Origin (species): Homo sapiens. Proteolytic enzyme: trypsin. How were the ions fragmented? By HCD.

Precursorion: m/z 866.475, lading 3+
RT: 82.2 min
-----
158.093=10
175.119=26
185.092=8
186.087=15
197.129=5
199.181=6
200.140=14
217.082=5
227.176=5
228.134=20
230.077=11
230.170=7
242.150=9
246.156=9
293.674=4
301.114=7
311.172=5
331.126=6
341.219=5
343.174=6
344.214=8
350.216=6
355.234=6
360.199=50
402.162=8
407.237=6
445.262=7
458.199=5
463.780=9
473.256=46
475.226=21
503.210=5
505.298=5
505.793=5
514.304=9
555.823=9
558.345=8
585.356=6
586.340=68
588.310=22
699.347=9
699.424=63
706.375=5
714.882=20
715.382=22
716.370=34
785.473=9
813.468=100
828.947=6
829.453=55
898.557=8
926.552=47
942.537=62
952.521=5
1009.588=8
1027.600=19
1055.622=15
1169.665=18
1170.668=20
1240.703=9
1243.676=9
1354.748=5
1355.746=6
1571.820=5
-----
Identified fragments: 813.468 b5 | 586.340 b3 | 699.424 b4 | 942.537 y8 | 829.453 y7 | 360.199 y3 | 926.552 b6 | 473.256 b2 | 716.370 y6 | 175.119 y1 | 588.310 y5 | 475.226 y4 | 228.134 internal LN | 1170.668 y10 M+1 | 1027.600 b7 | 1169.665 y10 | 186.087 internal NA | 1055.622 y9 | 200.140 internal LN-28 | 230.077 internal DN | 158.093 y1-17 | 246.156 y2 | 1243.676 b9 | 242.150 internal LQ | 699.347 y6-17 | 785.473 a5 | 1240.703 y11 | 1009.588 b7-18 | 898.557 a6 | 402.162 internal TDNA | 344.214 b1 | 558.345 a3 | 445.262 a2 | 301.114 internal DNA | 230.170 whole tag | 355.234 internal LLQ | 199.181 internal IL-28 | 343.174 y3-17 | 1355.746 y12 M+1 | 331.126 internal TDN | 341.219 internal ILN | 217.082 internal TD | 227.176 internal IL | 1354.748 y12 | 458.199 y4-17
Call: [TMT6plex]-NQ[Deamidated]ILNLTTDNANILLQIDNAR - fairly high, 95% / [TMT6plex]-N[Deamidated]QILNLTTDNANILLQIDNAR - very low, 5%
Positional isomers that this scan does not fully resolve.
Formula: C108[13C]4H190N31[15N]O38 | Backbone bonds with an ion: 19 of 20 | Source protein: Keratin, type I cytoskeletal 10 (KRT10, P13645) | Protein positions: 208-228 | Organism: Homo sapiens | Observed mass: 2596.403 Da | Residues the ladder does not order: T8-D9